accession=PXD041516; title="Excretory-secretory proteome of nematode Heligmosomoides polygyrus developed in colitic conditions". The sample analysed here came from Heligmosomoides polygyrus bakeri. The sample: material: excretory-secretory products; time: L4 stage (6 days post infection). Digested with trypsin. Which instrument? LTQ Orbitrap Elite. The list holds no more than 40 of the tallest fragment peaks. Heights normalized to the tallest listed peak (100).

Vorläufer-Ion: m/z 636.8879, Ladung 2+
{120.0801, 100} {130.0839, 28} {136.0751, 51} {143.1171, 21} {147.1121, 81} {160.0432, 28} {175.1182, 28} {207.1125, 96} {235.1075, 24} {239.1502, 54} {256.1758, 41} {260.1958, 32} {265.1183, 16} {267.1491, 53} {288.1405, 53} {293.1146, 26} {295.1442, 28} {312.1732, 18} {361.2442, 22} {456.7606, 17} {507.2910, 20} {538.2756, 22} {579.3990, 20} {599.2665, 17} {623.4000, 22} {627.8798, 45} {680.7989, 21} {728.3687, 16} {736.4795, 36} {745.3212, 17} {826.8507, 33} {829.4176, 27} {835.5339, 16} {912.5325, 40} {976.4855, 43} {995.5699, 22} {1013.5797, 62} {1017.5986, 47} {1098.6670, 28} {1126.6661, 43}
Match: VRPIIFGETIK
Probability: 99%
Mods: none; Calculated mass: 1271.7602 Da; Mass error: +0.9 ppm; Matched intensity: 50%; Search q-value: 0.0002; Source protein: Gamma-glutamyltranspeptidase (HPBE_LOCUS16606, A0A3P8BLR6); Neutral mass: 1271.761 Da; Order not shown by the fragments: V1-R2, P3-I5, F6-E8
Fragment ions:
mz,ion
120.0801,F immonium
130.0839,y1-NH3
147.1121,y1
239.1502,b2-NH3
256.1758,b2
260.1958,y2
361.2442,y3
456.7606,b8++
507.2910,b9++
579.3990,b5
627.8798,prec-H2O++
912.5325,b8
995.5699,b9-H2O
1013.5797,b9
1017.5986,y9
1098.6670,a10
1126.6661,b10